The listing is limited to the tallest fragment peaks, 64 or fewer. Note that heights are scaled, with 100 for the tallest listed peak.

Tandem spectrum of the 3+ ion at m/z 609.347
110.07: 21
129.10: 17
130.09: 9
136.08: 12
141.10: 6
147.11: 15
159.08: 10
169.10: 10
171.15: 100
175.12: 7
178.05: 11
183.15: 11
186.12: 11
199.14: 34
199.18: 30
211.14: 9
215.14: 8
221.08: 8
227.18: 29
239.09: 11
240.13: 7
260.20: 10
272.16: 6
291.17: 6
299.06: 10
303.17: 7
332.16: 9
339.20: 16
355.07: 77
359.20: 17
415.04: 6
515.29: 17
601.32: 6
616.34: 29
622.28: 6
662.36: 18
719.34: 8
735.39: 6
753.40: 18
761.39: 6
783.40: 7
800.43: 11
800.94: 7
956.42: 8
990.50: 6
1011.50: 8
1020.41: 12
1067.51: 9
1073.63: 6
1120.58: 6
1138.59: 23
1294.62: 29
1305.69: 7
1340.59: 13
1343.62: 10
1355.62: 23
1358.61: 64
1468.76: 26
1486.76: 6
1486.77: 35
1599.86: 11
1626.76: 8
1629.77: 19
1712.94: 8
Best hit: LLIYK(+57.02)ASNLHTGVPSR
Confidence: high
Mods: carbamidomethylation on K5
Calculated monoisotopic mass: 1825.0210 Da
Bonds covered: 10 of 15
Species: Mus musculus
Ion assignments: 110.07 imm(H) | 136.08 imm(Y) | 175.12 y1 | 199.18 a2 | 227.18 b2 | 359.20 y3 | 515.29 y5 | 616.34 y6 | 662.36 y12++ | 735.39 y7-H2O | 753.40 y7 | 800.43 y14++ | 1073.63 b9 | 1120.58 y11-H2O | 1138.59 y11 | 1305.69 y12-H2O | 1468.76 y13-H2O | 1486.77 y13 | 1599.86 y14 | 1712.94 y15

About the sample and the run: In terms of species, the sample is from Mus musculus. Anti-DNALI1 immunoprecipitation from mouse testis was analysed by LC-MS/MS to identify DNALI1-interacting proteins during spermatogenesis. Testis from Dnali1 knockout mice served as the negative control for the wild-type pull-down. Protein digestion was performed with trypsin. Fragment peaks have been charge-reduced to 1+ wherever their charge could be determined.